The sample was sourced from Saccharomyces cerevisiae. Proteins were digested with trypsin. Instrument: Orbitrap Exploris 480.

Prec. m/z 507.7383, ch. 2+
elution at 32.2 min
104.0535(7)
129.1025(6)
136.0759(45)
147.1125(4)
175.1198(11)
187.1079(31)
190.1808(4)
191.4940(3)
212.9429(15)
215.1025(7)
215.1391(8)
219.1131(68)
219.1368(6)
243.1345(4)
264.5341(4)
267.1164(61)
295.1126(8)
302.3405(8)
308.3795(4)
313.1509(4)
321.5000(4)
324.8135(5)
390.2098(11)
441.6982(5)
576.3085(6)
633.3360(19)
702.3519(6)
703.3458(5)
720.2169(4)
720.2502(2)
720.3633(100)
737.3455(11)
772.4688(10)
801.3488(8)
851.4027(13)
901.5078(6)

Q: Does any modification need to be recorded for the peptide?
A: The answer is no.

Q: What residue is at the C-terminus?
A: R, arginine.

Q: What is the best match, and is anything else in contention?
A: YMSGSVTNR (confidence 99%)

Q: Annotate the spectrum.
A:
104.0535: M immonium
136.0759: Y immonium
175.1198: y1
187.1079: internal SV
267.1164: a2
295.1126: b2
390.2098: y3
576.3085: y5
633.3360: y6
702.3519: y7-H2O
703.3458: y7-NH3
720.3633: y7
851.4027: y8

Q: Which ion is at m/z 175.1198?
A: Ion: y1. m/z: 175.1198. Corresponds to the last residue (R), charge 1+.

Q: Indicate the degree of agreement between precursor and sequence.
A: Compared with the calculated m/z (507.7373), the error amounts to +2.0 ppm.

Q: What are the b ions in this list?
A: b2.

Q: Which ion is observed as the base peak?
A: m/z 720.3633 represents y7, namely the last 7 residues (SGSVTNR), charge 1+.